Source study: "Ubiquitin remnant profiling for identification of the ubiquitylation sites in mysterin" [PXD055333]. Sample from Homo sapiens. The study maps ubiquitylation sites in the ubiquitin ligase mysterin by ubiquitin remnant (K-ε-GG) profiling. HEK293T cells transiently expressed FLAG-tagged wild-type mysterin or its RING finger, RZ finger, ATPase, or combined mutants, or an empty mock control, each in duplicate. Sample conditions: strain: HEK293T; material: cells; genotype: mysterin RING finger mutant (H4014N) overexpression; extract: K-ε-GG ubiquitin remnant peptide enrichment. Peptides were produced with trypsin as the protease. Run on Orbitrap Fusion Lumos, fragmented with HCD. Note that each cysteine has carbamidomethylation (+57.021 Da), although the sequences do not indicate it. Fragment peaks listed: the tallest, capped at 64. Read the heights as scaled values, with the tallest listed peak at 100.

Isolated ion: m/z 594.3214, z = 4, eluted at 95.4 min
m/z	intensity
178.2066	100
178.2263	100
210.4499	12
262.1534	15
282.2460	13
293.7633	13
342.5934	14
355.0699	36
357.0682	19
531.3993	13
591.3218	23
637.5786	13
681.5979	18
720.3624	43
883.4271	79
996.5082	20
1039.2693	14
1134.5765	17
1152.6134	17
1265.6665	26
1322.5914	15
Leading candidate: LDTDGIHLLSSLLLYESK[GG]SR
Probability: 0.90
Lower-ranked matches: none
Calculated mass: 2373.2540 Da
Error: +1.1 ppm
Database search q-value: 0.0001
Species: Homo sapiens
Fragment assignments: {"y2": 262.1534, "y4": 591.3218, "y5": 720.3624, "y6": 883.4271, "y7": 996.5082, "b11-H2O": 1134.5765, "b12": 1265.6665}